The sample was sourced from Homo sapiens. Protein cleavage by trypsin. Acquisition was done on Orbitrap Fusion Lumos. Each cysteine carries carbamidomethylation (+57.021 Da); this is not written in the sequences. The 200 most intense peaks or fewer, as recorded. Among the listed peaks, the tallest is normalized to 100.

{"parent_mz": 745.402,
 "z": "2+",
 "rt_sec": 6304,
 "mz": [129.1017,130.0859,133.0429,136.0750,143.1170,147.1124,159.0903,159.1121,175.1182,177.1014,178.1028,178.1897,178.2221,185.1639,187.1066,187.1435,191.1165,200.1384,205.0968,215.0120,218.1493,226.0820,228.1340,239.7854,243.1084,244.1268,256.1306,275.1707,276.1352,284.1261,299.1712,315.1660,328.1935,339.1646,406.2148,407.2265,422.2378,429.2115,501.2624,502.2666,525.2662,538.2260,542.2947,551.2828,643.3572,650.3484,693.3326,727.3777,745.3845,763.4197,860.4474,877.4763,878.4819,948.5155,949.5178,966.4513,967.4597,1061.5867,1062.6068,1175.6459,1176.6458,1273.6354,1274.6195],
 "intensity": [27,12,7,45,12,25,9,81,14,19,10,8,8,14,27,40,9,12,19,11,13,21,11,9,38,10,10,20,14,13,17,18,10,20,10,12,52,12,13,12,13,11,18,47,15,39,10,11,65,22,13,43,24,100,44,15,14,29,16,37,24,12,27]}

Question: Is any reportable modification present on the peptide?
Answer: Negative.

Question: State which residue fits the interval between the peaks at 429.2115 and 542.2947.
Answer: Measured gap 113.0832 versus residue mass 113.0841: a match to leucine or isoleucine (L/I).

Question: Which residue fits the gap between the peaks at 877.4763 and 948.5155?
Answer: Measured gap 71.0392 versus residue mass 71.0371: a match to alanine (A).

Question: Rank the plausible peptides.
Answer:
- SVQNLANLVEFGAK | 99%

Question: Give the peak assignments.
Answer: y1 (147.1124); y2 (218.1493); y3 (275.1707); y4 (422.2378); y5 (551.2828); y6 (650.3484); y7 (763.4197); y8 (877.4763); y9 (948.5155); y10 (1061.5867); y11 (1175.6459); b2 (187.1066); b3 (315.1660); b4 (429.2115); b5 (542.2947); b7 (727.3777); y1-H2O (129.1017); y1-NH3 (130.0859); y2-H2O (200.1384); y8-NH3 (860.4474); y12-H2O²⁺ (643.3572); b5-NH3 (525.2662); a2 (159.1121); FG-CO internal (177.1014); FG internal (205.0968); VQ internal (228.1340); QN internal (243.1084); FGA internal (276.1352); NLA internal (299.1712); y8 M+1 (878.4819); y9 M+1 (949.5178); y11 M+1 (1176.6458)

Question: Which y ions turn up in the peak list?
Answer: y1, y2, y3, y4, y5, y6, y7, y8, y9, y10 and y11.